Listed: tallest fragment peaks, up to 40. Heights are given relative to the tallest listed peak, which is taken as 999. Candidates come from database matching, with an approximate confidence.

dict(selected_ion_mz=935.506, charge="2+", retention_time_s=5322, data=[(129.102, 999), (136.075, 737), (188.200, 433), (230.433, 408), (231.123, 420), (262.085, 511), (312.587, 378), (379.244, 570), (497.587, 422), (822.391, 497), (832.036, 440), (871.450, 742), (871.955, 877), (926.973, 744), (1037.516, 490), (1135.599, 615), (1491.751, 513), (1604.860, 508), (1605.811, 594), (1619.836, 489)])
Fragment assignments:
mz,ion
129.102,y1-H2O
379.244,b3
822.391,y7
871.450,y15²⁺
871.955,y15²⁺ isotope
926.973,parent-NH3²⁺
1135.599,y10
1491.751,y13
1604.860,y14
1605.811,b14-NH3
ID: KHLNEIVTLMSDQLTK
Reliability: 90%
Alternative assignments: none
Formula: C81H140N22O26S
Share of listed intensity explained: 58%
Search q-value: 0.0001
From protein: ClpC (BATR1942_19040, A0ABN3ZFB9)
Position in protein: 717-732
Precursor neutral mass: 1868.997 Da
Order taken from the database: N4-I6, V7-L9, M10-K16

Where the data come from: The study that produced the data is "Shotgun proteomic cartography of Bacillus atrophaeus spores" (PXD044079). Origin (species): Bacillus atrophaeus ATCC 9372. Conditions of this sample: strain: ATCC 9372; material: spores; extract: SDS-PAGE single band, trypsin digest. Proteins were subjected to digestion with trypsin. The spectra were recorded on Q Exactive HF.